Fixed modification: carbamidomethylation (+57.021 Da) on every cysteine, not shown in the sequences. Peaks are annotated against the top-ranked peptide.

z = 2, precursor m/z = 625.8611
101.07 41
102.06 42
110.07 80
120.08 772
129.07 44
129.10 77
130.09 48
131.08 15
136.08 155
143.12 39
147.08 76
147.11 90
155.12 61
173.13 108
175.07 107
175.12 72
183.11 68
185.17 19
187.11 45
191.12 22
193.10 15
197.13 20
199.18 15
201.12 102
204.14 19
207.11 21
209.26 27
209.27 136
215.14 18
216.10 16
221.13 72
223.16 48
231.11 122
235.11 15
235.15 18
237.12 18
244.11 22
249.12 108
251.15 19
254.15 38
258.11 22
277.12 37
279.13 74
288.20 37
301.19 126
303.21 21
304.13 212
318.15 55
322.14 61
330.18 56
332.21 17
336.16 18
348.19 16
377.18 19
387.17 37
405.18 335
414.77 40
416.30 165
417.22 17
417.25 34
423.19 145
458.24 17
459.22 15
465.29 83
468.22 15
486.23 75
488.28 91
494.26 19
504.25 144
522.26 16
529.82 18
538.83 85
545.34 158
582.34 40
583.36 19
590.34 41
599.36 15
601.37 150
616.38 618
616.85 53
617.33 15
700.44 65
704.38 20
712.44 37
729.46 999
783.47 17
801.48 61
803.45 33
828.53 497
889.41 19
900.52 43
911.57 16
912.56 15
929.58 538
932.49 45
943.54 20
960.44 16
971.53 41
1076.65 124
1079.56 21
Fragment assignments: [(147.11, "y1 +K"), (303.21, "y2 +R"), (416.30, "y3 +L"), (545.34, "y4 +E"), (616.38, "y5 +A"), (729.46, "y6 +L"), (828.53, "y7 +V"), (414.77, "y7++"), (929.58, "y8 +T"), (465.29, "y8++"), (1076.65, "y9 +F"), (538.83, "y9++"), (582.34, "y10++ +S"), (175.07, "b2 +SS"), (322.14, "b3 +F"), (423.19, "b4 +T"), (522.26, "b5 +V"), (129.10, "y1-H2O"), (130.09, "y1-NH3"), (712.44, "y6-NH3"), (911.57, "y8-H2O"), (912.56, "y8-NH3"), (529.82, "y9-H2O++"), (304.13, "b3-H2O"), (405.18, "b4-H2O"), (504.25, "b5-H2O"), (617.33, "b6-H2O"), (147.08, "a2"), (494.26, "a5"), (616.85, "p-H2O++"), (173.13, "internal TV-CO"), (183.11, "internal TV-H2O"), (201.12, "internal TV"), (207.11, "internal SF-CO"), (221.13, "internal FT-CO"), (231.11, "internal FT-H2O"), (235.11, "internal SF"), (249.12, "internal FT"), (318.15, "internal SFT-H2O"), (330.18, "internal FTV-H2O"), (336.16, "internal SFT"), (348.19, "internal FTV"), (102.06, "E immonium"), (120.08, "F immonium")]
Rank 1: SSFTVLAELRK [99%]
Calculated mass: 1249.7030 Da; Error: +3.7 ppm; Matched intensity: 74%; Bond coverage: 10 of 10; Protein: Mucin-5B (MUC5B, Q9HC84); Location: 458-468; Order not fixed by the main ion series: none

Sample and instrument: The sample is from Homo sapiens. Recorded for this sample: material: stimulated saliva; extract: LysC and trypsin digest; method: nano-LC C18 reversed phase, Q Exactive HF, top12 DDA HCD. Fragmentation: HCD.